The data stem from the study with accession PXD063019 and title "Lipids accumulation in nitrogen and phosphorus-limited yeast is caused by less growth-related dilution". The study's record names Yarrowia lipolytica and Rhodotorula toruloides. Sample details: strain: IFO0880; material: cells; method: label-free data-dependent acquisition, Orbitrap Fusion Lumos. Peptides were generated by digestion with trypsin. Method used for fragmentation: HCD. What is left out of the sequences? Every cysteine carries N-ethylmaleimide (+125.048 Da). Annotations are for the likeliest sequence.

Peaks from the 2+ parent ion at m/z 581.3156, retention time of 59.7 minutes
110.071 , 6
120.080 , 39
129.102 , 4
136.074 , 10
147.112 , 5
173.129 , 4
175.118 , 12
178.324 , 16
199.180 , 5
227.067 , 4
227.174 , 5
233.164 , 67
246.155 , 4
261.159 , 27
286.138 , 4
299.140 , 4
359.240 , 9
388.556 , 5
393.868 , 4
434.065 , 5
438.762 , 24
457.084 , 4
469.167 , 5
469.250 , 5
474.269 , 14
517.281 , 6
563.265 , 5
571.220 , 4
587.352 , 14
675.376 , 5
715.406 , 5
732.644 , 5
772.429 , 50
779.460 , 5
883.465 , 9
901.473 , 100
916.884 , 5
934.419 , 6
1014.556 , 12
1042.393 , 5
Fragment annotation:
- 120.080: Imm-F
- 175.118: y1
- 233.164: a2
- 246.155: y2
- 261.159: b2
- 359.240: y3
- 474.269: y4
- 587.352: y5
- 715.406: y6
- 772.429: y7
- 883.465: y8-H2O
- 901.473: y8
- 1014.556: y9
Suggested sequence: FLEGQLDIAR
ID confidence: very strong, 99%
Alternative assignments: none found
Mass error: -2.0 ppm
Share of listed intensity explained: 69%
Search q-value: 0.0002
Observed mass: 1160.617 Da